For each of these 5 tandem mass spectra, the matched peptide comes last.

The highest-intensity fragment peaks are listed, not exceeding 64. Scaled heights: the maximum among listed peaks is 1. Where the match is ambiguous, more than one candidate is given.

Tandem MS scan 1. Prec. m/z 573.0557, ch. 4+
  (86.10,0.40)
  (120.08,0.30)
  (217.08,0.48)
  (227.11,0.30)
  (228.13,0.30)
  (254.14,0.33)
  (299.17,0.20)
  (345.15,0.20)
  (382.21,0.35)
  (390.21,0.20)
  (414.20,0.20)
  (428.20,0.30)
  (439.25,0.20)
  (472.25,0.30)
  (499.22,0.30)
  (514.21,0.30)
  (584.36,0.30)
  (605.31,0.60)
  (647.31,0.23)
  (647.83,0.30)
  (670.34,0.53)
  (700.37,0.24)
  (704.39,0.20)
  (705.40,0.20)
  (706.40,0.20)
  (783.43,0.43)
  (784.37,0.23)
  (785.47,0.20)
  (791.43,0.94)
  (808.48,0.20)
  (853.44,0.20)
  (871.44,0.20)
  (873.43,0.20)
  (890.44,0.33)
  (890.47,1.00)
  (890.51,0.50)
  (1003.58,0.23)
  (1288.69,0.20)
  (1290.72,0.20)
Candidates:
  INALTAASEAAC(+57.02)LIVSVDETIK (good, 90%)
Formula: C98H169N25O35S
Intensity explained: 27%
Protein match: T-complex protein 1 subunit eta (CCT7, Q99832)
Species: Homo sapiens
Order not shown by the fragments: I1-N2, L4-A6, A7-E9, A10-L13, V15-S16, D18-K22
Fragment assignments:
  (86.10,0.40) (immonium L/I)
  (120.08,0.30) (?)
  (217.08,0.48) (?)
  (227.11,0.30) (?)
  (228.13,0.30) (b2)
  (254.14,0.33) (?)
  (299.17,0.20) (b3)
  (345.15,0.20) (?)
  (382.21,0.35) (?)
  (390.21,0.20) (?)
  (414.20,0.20) (?)
  (428.20,0.30) (?)
  (439.25,0.20) (?)
  (472.25,0.30) (?)
  (499.22,0.30) (?)
  (514.21,0.30) (?)
  (584.36,0.30) (?)
  (605.31,0.60) (y5)
  (647.31,0.23) (?)
  (647.83,0.30) (?)
  (670.34,0.53) (?)
  (700.37,0.24) (?)
  (704.39,0.20) (y6)
  (705.40,0.20) (?)
  (706.40,0.20) (?)
  (783.43,0.43) (?)
  (784.37,0.23) (?)
  (785.47,0.20) (?)
  (791.43,0.94) (?)
  (808.48,0.20) (?)
  (853.44,0.20) (y16^2+)
  (871.44,0.20) (b9)
  (873.43,0.20) (?)
  (890.44,0.33) (?)
  (890.47,1.00) (y8)
  (890.51,0.50) (?)
  (1003.58,0.23) (y9)
  (1288.69,0.20) (?)
  (1290.72,0.20) (?)

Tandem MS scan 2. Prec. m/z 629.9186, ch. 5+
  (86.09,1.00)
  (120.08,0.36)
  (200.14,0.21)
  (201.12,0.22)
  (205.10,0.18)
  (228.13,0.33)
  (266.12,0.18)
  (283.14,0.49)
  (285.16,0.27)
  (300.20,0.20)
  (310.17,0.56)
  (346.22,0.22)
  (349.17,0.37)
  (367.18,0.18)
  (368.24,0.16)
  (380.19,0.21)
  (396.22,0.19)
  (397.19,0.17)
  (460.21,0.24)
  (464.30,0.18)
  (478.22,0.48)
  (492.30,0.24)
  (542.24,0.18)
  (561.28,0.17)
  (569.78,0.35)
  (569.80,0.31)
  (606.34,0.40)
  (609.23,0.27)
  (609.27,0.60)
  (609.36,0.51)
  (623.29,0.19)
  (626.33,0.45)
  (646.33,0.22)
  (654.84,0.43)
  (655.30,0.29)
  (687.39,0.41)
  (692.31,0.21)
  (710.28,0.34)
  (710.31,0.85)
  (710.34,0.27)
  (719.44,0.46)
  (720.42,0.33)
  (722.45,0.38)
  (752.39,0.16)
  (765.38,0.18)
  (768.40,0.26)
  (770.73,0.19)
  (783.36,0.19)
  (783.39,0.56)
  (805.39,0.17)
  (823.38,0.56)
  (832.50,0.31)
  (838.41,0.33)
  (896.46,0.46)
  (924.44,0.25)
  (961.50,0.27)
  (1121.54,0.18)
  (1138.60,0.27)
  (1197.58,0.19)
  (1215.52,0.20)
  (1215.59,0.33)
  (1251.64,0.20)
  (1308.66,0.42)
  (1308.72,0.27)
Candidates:
  FQEHLQLQNLGINPANIGFSTLTMESDK (good, 90%)
Formula: C138H217N37O45S
Intensity explained: 51%
Protein match: Clathrin heavy chain 1 (CLTC, Q00610)
Species: Homo sapiens
Order not shown by the fragments: F1-H4, L5-Q6, Q8-N9, I12-N13, P14-S20, S26-K28
Fragment assignments:
  (86.09,1.00) (immonium L/I)
  (120.08,0.36) (immonium F)
  (200.14,0.21) (?)
  (201.12,0.22) (?)
  (205.10,0.18) (?)
  (228.13,0.33) (?)
  (266.12,0.18) (?)
  (283.14,0.49) (internal-NPA)
  (285.16,0.27) (internal-NLG)
  (300.20,0.20) (?)
  (310.17,0.56) (?)
  (346.22,0.22) (?)
  (349.17,0.37) (y3)
  (367.18,0.18) (?)
  (368.24,0.16) (?)
  (380.19,0.21) (internal-EHL)
  (396.22,0.19) (internal-INPA)
  (397.19,0.17) (internal-NPAN)
  (460.21,0.24) (y4-H2O)
  (464.30,0.18) (?)
  (478.22,0.48) (y4)
  (492.30,0.24) (?)
  (542.24,0.18) (b4)
  (561.28,0.17) (b9-NH3^2+)
  (569.78,0.35) (b9^2+)
  (569.80,0.31) (?)
  (606.34,0.40) (?)
  (609.23,0.27) (?)
  (609.27,0.60) (y5)
  (609.36,0.51) (?)
  (623.29,0.19) (?)
  (626.33,0.45) (b10^2+)
  (646.33,0.22) (b11-NH3^2+)
  (654.84,0.43) (b11^2+)
  (655.30,0.29) (?)
  (687.39,0.41) (?)
  (692.31,0.21) (?)
  (710.28,0.34) (?)
  (710.31,0.85) (y6)
  (710.34,0.27) (?)
  (719.44,0.46) (?)
  (720.42,0.33) (?)
  (722.45,0.38) (?)
  (752.39,0.16) (?)
  (765.38,0.18) (b6-H2O)
  (768.40,0.26) (b13^2+)
  (770.73,0.19) (?)
  (783.36,0.19) (?)
  (783.39,0.56) (b6)
  (805.39,0.17) (y7-H2O)
  (823.38,0.56) (y7)
  (832.50,0.31) (?)
  (838.41,0.33) (?)
  (896.46,0.46) (b7)
  (924.44,0.25) (y8)
  (961.50,0.27) (?)
  (1121.54,0.18) (b9-NH3)
  (1138.60,0.27) (?)
  (1197.58,0.19) (?)
  (1215.52,0.20) (?)
  (1215.59,0.33) (?)
  (1251.64,0.20) (b10)
  (1308.66,0.42) (b11)
  (1308.72,0.27) (?)

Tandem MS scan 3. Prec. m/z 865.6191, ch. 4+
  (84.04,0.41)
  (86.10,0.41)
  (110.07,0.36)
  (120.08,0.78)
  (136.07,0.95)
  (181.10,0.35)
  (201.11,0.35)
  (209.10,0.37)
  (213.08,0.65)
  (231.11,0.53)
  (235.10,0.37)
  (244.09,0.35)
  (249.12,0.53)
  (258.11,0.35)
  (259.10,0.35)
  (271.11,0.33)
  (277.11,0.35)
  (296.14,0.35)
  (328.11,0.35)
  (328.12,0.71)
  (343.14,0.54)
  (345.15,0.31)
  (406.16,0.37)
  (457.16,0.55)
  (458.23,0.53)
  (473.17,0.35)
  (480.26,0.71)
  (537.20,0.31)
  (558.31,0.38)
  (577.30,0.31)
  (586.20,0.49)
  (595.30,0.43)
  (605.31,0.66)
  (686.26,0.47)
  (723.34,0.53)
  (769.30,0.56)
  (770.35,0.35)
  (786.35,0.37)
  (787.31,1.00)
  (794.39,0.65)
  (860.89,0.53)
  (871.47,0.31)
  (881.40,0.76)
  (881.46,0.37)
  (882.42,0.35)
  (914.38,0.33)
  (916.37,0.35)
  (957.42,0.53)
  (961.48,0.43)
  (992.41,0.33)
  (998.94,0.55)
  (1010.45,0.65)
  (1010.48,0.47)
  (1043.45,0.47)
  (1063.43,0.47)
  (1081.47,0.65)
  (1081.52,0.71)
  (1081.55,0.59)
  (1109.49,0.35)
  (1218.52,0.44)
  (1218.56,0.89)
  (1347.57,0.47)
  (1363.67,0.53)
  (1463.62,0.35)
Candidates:
  LSGAEPDDEEYQEFEEMLEHAESAQDFASR (good, 90%)
Formula: C146H211N37O59S
Intensity explained: 30%
Protein match: Vacuole membrane protein 1 (VMP1, Q96GC9)
Species: Homo sapiens
Order not shown by the fragments: L1-E5, P6-E9, E10-E13, F14-E15, E16-L18, Q25-D26, F27-R30
Fragment assignments:
  (84.04,0.41) (?)
  (86.10,0.41) (immonium L/I)
  (110.07,0.36) (immonium H)
  (120.08,0.78) (?)
  (136.07,0.95) (?)
  (181.10,0.35) (?)
  (201.11,0.35) (?)
  (209.10,0.37) (?)
  (213.08,0.65) (?)
  (231.11,0.53) (?)
  (235.10,0.37) (?)
  (244.09,0.35) (?)
  (249.12,0.53) (?)
  (258.11,0.35) (?)
  (259.10,0.35) (?)
  (271.11,0.33) (?)
  (277.11,0.35) (?)
  (296.14,0.35) (?)
  (328.11,0.35) (?)
  (328.12,0.71) (?)
  (343.14,0.54) (?)
  (345.15,0.31) (?)
  (406.16,0.37) (internal-EFE)
  (457.16,0.55) (internal-EPDD)
  (458.23,0.53) (b5)
  (473.17,0.35) (?)
  (480.26,0.71) (y4)
  (537.20,0.31) (?)
  (558.31,0.38) (?)
  (577.30,0.31) (?)
  (586.20,0.49) (internal-PDDEE)
  (595.30,0.43) (?)
  (605.31,0.66) (?)
  (686.26,0.47) (?)
  (723.34,0.53) (y6)
  (769.30,0.56) (?)
  (770.35,0.35) (?)
  (786.35,0.37) (?)
  (787.31,1.00) (?)
  (794.39,0.65) (y7)
  (860.89,0.53) (y15^2+)
  (871.47,0.31) (?)
  (881.40,0.76) (y8)
  (881.46,0.37) (?)
  (882.42,0.35) (?)
  (914.38,0.33) (b9)
  (916.37,0.35) (?)
  (957.42,0.53) (?)
  (961.48,0.43) (?)
  (992.41,0.33) (?)
  (998.94,0.55) (y17^2+)
  (1010.45,0.65) (y9)
  (1010.48,0.47) (?)
  (1043.45,0.47) (?)
  (1063.43,0.47) (?)
  (1081.47,0.65) (y10)
  (1081.52,0.71) (?)
  (1081.55,0.59) (?)
  (1109.49,0.35) (?)
  (1218.52,0.44) (?)
  (1218.56,0.89) (y11)
  (1347.57,0.47) (y12)
  (1363.67,0.53) (?)
  (1463.62,0.35) (?)

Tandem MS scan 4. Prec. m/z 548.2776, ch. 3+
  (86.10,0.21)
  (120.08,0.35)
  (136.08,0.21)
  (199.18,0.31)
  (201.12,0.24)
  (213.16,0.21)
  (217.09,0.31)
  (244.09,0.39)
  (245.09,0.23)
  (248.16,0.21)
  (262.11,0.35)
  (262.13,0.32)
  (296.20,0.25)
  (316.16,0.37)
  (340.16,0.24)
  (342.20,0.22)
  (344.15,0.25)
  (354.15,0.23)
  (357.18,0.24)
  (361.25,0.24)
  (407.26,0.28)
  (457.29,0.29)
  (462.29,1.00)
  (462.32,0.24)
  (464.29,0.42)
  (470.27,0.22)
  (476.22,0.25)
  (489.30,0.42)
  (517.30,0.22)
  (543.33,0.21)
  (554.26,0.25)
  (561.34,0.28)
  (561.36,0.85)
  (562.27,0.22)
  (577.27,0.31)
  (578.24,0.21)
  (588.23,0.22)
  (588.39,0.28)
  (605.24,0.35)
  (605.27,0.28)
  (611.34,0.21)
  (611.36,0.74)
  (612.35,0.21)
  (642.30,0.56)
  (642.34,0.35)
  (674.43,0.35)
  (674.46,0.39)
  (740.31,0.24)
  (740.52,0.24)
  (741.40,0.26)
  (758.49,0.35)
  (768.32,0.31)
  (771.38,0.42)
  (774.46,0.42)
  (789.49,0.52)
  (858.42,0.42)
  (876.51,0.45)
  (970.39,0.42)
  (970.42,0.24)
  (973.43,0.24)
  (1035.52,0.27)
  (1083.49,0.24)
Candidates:
  IIQDLSDSC(+57.02)FGFLK (firm, 99%)
Formula: C74H115N17O23S
Intensity explained: 15%
Protein match: Conserved oligomeric Golgi complex subunit 2 (COG2, Q14746)
Species: Homo sapiens
Order not shown by the fragments: I1-D4, L5-S6, F12-K14
Fragment assignments:
  (86.10,0.21) (?)
  (120.08,0.35) (?)
  (136.08,0.21) (?)
  (199.18,0.31) (a2)
  (201.12,0.24) (?)
  (213.16,0.21) (?)
  (217.09,0.31) (?)
  (244.09,0.39) (?)
  (245.09,0.23) (?)
  (248.16,0.21) (?)
  (262.11,0.35) (?)
  (262.13,0.32) (?)
  (296.20,0.25) (?)
  (316.16,0.37) (?)
  (340.16,0.24) (?)
  (342.20,0.22) (?)
  (344.15,0.25) (?)
  (354.15,0.23) (?)
  (357.18,0.24) (?)
  (361.25,0.24) (?)
  (407.26,0.28) (y3)
  (457.29,0.29) (?)
  (462.29,1.00) (?)
  (462.32,0.24) (?)
  (464.29,0.42) (y4)
  (470.27,0.22) (b4)
  (476.22,0.25) (?)
  (489.30,0.42) (?)
  (517.30,0.22) (?)
  (543.33,0.21) (?)
  (554.26,0.25) (?)
  (561.34,0.28) (?)
  (561.36,0.85) (?)
  (562.27,0.22) (?)
  (577.27,0.31) (?)
  (578.24,0.21) (?)
  (588.23,0.22) (?)
  (588.39,0.28) (?)
  (605.24,0.35) (?)
  (605.27,0.28) (?)
  (611.34,0.21) (?)
  (611.36,0.74) (y5)
  (612.35,0.21) (?)
  (642.30,0.56) (?)
  (642.34,0.35) (?)
  (674.43,0.35) (?)
  (674.46,0.39) (?)
  (740.31,0.24) (?)
  (740.52,0.24) (?)
  (741.40,0.26) (?)
  (758.49,0.35) (?)
  (768.32,0.31) (?)
  (771.38,0.42) (y6)
  (774.46,0.42) (?)
  (789.49,0.52) (?)
  (858.42,0.42) (y7)
  (876.51,0.45) (?)
  (970.39,0.42) (?)
  (970.42,0.24) (?)
  (973.43,0.24) (y8)
  (1035.52,0.27) (?)
  (1083.49,0.24) (?)

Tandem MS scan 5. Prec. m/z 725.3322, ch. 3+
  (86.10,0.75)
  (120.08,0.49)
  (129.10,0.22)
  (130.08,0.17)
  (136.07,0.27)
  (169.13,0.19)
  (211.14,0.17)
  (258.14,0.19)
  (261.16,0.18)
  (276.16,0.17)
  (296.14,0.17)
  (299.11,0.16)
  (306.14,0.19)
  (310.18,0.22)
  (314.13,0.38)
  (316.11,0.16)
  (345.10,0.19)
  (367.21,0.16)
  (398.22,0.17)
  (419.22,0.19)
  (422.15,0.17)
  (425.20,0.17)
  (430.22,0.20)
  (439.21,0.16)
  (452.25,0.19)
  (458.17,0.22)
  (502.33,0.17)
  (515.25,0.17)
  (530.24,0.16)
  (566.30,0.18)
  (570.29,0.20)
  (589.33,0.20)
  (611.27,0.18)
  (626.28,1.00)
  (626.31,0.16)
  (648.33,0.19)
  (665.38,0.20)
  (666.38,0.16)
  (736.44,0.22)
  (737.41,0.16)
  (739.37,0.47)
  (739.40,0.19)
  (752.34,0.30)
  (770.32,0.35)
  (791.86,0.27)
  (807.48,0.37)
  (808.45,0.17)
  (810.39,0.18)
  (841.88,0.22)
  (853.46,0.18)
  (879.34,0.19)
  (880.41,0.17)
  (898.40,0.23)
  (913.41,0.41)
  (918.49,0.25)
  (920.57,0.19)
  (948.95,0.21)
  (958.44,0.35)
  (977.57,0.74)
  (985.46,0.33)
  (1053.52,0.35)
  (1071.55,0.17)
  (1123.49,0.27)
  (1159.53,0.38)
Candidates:
  DDNIC(+57.02)NFLEGGSLIGGSDYK (good, 90%)
Formula: C92H140N24O35S
Intensity explained: 29%
Order not shown by the fragments: D1-N3, I4-F7, L8-E9, G10-L13, G15-S17, Y19-K20
Fragment assignments:
  (86.10,0.75) (immonium L/I)
  (120.08,0.49) (immonium F)
  (129.10,0.22) (?)
  (130.08,0.17) (y1-NH3)
  (136.07,0.27) (immonium Y)
  (169.13,0.19) (?)
  (211.14,0.17) (?)
  (258.14,0.19) (internal-GSL)
  (261.16,0.18) (?)
  (276.16,0.17) (?)
  (296.14,0.17) (?)
  (299.11,0.16) (?)
  (306.14,0.19) (?)
  (310.18,0.22) (y2)
  (314.13,0.38) (?)
  (316.11,0.16) (?)
  (345.10,0.19) (b3)
  (367.21,0.16) (?)
  (398.22,0.17) (?)
  (419.22,0.19) (?)
  (422.15,0.17) (?)
  (425.20,0.17) (y3)
  (430.22,0.20) (?)
  (439.21,0.16) (?)
  (452.25,0.19) (?)
  (458.17,0.22) (?)
  (502.33,0.17) (?)
  (515.25,0.17) (?)
  (530.24,0.16) (?)
  (566.30,0.18) (?)
  (570.29,0.20) (?)
  (589.33,0.20) (?)
  (611.27,0.18) (?)
  (626.28,1.00) (y6)
  (626.31,0.16) (?)
  (648.33,0.19) (y13^2+)
  (665.38,0.20) (?)
  (666.38,0.16) (?)
  (736.44,0.22) (?)
  (737.41,0.16) (?)
  (739.37,0.47) (y7)
  (739.40,0.19) (?)
  (752.34,0.30) (?)
  (770.32,0.35) (?)
  (791.86,0.27) (?)
  (807.48,0.37) (?)
  (808.45,0.17) (?)
  (810.39,0.18) (?)
  (841.88,0.22) (?)
  (853.46,0.18) (?)
  (879.34,0.19) (b7)
  (880.41,0.17) (?)
  (898.40,0.23) (?)
  (913.41,0.41) (?)
  (918.49,0.25) (?)
  (920.57,0.19) (?)
  (948.95,0.21) (?)
  (958.44,0.35) (?)
  (977.57,0.74) (?)
  (985.46,0.33) (?)
  (1053.52,0.35) (y11)
  (1071.55,0.17) (?)
  (1123.49,0.27) (?)
  (1159.53,0.38) (?)

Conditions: The sample was sourced from Homo sapiens. Proteins were cut into peptides with trypsin. Which instrument? TripleTOF 5600.